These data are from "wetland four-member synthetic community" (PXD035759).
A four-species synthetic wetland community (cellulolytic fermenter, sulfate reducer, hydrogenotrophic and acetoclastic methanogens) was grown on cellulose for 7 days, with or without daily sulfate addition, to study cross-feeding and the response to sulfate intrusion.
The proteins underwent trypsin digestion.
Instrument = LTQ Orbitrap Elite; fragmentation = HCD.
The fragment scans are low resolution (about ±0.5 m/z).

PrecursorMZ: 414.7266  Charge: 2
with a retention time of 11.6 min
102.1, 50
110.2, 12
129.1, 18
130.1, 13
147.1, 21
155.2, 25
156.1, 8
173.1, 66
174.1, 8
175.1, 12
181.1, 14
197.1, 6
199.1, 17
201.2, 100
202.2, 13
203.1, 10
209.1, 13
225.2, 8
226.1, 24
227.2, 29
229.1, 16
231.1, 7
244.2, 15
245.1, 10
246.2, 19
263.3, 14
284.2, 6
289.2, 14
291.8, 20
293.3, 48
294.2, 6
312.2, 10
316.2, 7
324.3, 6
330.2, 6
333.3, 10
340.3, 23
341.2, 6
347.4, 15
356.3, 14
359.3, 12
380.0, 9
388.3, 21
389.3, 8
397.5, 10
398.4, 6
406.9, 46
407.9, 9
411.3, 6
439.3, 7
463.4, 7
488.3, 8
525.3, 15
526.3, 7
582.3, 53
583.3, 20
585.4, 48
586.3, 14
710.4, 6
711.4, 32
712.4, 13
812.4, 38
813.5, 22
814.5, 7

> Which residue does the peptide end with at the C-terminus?
Lysine, symbol K.

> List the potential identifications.
ENPEIVK, 95%

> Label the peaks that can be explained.
a1 at 102.1, y5²⁺ at 293.3, y5 at 585.4, b2-NH3 at 227.2, b2-H2O at 226.1, y1 at 147.1, y2 at 246.2, y1-H2O at 129.1, b2 at 244.2, y5 isotope at 586.3, y3 at 359.3, y4 at 488.3, y5-H2O²⁺ at 284.2, b3-NH3 at 324.3

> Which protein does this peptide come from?
Serine--tRNA ligase (Ccel_3183, B8I0E7, Ruminiclostridium cellulolyticum), residues 9 to 15.

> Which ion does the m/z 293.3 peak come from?
The annotation at m/z 293.3 is y5²⁺, which stands for the last 5 residues (PEIVK), charge 2+.

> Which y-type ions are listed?
y1, y2, y3, y4 and y5.

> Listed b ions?
b2.